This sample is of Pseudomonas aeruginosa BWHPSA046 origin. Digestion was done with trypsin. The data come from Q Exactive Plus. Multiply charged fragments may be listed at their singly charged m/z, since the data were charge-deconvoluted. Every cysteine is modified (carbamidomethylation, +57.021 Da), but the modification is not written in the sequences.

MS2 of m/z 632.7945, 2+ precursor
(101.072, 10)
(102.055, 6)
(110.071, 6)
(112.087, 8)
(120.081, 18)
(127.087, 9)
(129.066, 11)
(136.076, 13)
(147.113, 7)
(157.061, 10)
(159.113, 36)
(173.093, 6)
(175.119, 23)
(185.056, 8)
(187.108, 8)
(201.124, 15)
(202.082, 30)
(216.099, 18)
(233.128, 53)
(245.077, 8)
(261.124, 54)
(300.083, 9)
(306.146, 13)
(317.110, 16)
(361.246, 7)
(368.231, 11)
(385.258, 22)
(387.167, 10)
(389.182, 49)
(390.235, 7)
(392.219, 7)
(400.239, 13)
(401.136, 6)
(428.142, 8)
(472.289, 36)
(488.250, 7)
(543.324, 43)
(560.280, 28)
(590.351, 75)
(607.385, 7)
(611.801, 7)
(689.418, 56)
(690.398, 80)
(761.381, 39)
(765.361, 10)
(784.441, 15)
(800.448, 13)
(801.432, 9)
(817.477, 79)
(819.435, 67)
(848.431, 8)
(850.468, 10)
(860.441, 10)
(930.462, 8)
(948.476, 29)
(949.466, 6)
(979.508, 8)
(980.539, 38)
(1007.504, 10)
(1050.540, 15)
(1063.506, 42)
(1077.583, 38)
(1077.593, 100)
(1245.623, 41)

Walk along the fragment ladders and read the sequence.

With m/z 632.7945 and charge 2+, the precursor has a neutral mass of 1263.574 Da.

y series (read from the C-terminus; start 19.018, water plus a proton):
y1 175.119: +156.101 = R
y3 385.258: +210.139 = a gap that fits L/I + P (order open)
y4 472.289: +87.031 = S
y5 543.324: +71.035 = A
y6 690.398: +147.074 = F
y7 819.435: +129.037 = E
y8 948.476: +129.041 = E
y9 1063.506: +115.030 = D
What is left from the last y ion to MH+: 201.08 = a gap that fits N + S (order open)

b-ion ladder, read starting at the N-terminus, from a single proton (1.007):
b2 202.082: +201.075 = a gap that fits N + S (order open)
b3 317.110: +115.028 = D

That gives [201.075]DEEFAS[210.139]R; these steps do not settle the rest.

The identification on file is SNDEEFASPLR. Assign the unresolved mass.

201.075: SN, 201.075 by calculation
210.139: PL, 210.137 by calculation
Calculated mass 1263.573 Da; observed 1263.574 Da.

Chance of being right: 0.99
Identified fragments: 175.119 (y1) | 385.258 (y3) | 472.289 (y4) | 543.324 (y5) | 690.398 (y6) | 819.435 (y7) | 948.476 (y8) | 1063.506 (y9) | 202.082 (b2) | 317.110 (b3) | 368.231 (y3-NH3) | 801.432 (y7-H2O) | 930.462 (y8-H2O) | 185.056 (b2-NH3) | 300.083 (b3-NH3) | 428.142 (b4-H2O) | 306.146 (internal-FAS) | 102.055 (Imm-E) | 112.087 (Imm-R-NH3) | 120.081 (Imm-F)